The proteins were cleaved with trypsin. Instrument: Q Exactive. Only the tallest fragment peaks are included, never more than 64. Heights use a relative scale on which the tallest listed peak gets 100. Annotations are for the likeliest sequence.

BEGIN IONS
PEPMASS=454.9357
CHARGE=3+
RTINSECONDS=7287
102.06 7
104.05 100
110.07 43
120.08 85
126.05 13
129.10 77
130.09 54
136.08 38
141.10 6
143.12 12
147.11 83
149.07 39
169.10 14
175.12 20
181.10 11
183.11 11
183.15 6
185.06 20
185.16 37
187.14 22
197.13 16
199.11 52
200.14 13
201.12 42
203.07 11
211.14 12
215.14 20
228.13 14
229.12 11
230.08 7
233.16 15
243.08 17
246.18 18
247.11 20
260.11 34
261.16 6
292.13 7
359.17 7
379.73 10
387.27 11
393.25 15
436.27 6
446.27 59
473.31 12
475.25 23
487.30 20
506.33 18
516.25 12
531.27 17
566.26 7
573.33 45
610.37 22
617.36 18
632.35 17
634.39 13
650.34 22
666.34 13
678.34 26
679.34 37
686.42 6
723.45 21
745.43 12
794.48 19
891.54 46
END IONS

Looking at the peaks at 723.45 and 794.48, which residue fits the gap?
Observed difference: 71.03. Matching residue: alanine (A). Residue mass: 71.04.

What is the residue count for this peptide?
12 residues long.

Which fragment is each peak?
147.11 = y1 +K | 473.31 = y4 +NVL | 610.37 = y5 +H | 723.45 = y6 +L | 794.48 = y7 +A | 891.54 = y8 +P | 446.27 = y8++ | 260.11 = b2 +MQ | 359.17 = b3 +V | 129.10 = y1-H2O | 130.09 = y1-NH3 | 243.08 = b2-NH3 | 632.35 = PALHNV internal | 104.05 = imm. M | 110.07 = imm. H

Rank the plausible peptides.
MQVLPALHNVLK
Probability correct: 99%

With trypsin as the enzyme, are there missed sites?
None were missed.

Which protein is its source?
AP-1 accessory protein LAA1 (LAA1, P39526), residues 1622 to 1633.

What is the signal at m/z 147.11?
m/z 147.11 represents y1, namely the last residue (K), charge 1+.